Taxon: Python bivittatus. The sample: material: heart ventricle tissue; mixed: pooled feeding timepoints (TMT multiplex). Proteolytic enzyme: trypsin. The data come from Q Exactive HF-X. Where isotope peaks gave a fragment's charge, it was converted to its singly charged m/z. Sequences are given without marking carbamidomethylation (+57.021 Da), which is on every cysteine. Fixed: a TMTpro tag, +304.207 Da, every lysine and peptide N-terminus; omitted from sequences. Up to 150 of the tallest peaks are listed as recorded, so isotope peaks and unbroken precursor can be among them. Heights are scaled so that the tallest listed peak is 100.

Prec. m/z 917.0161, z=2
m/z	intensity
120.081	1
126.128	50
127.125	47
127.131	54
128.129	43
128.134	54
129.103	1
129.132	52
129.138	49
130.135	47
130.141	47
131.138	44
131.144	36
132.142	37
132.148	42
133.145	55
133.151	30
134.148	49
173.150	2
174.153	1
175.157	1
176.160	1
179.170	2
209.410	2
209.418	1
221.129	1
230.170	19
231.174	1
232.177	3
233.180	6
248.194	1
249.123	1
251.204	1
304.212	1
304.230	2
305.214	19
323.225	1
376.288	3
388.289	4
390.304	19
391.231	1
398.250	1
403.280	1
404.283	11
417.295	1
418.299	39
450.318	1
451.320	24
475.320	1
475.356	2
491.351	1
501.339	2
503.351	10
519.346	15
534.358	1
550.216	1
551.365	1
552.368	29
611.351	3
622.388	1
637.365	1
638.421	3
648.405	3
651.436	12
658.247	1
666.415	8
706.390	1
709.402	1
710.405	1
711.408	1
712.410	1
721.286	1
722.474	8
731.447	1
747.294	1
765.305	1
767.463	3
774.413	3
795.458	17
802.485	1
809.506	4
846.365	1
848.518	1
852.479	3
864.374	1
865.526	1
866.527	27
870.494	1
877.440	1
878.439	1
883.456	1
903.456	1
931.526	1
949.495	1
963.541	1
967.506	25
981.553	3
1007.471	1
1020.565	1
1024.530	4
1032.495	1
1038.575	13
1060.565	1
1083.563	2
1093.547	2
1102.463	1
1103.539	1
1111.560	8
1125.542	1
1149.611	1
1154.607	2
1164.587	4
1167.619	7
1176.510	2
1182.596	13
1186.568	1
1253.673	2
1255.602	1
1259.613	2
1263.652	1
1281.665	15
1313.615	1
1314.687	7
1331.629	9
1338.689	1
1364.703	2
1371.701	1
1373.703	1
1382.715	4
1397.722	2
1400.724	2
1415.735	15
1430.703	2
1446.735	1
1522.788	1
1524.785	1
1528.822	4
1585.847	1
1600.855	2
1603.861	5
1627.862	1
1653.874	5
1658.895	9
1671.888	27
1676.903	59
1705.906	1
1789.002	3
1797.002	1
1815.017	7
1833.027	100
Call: ITFEGN(+0.98)GSAVTK - 99%
PTMs: deamidation on N6
Theoretical neutral mass: 1832.0177 Da
Precursor mass error: -0.0 ppm
Explained intensity: 83%
Backbone bonds with an ion: 11 of 11
Source protein: Sorbin and SH3 domain-containing protein 2 isoform X1 (SORBS2, A0A9F5MUI1)
Location: 1111-1122
Taxon: Python bivittatus
Observed mass: 1832.018 Da
Residues whose order the peaks leave open: none
Explained peaks: 120.081 [imm(F)], 126.128 [tag reporter], 127.125 [tag reporter], 127.131 [tag reporter], 128.129 [tag reporter], 128.134 [tag reporter], 129.132 [tag reporter], 129.138 [tag reporter], 130.135 [tag reporter], 130.141 [tag reporter], 131.138 [tag reporter], 131.144 [tag reporter], 132.142 [tag reporter], 132.148 [tag reporter], 133.145 [tag reporter], 133.151 [tag reporter], 134.148 [tag reporter], 221.129 [internal TF-CO], 249.123 [internal TF], 305.214 [cleaved tag], 390.304 [a1], 418.299 [b1], 451.320 [y1], 491.351 [a2], 501.339 [b2-H2O], 519.346 [b2], 534.358 [y2-H2O], 552.368 [y2], 638.421 [a3], 648.405 [b3-H2O], 651.436 [y3], 666.415 [b3], 722.474 [y4], 767.463 [a4], 795.458 [b4], 809.506 [y5], 848.518 [y6-H2O], 852.479 [b5], 866.527 [y6], 949.495 [b6-H2O], 963.541 [y7-H2O], 967.506 [b6], 981.553 [y7], 1020.565 [y8-H2O], 1024.530 [b7], 1038.575 [y8], 1083.563 [a8], 1093.547 [b8-H2O], 1111.560 [b8], 1149.611 [y9-H2O], 1154.607 [a9], 1164.587 [b9-H2O], 1167.619 [y9], 1182.596 [b9], 1253.673 [a10], 1263.652 [b10-H2O], 1281.665 [b10], 1314.687 [y10], 1364.703 [b11-H2O], 1382.715 [b11], 1397.722 [y11-H2O], 1415.735 [y11], 1833.027 [precursor]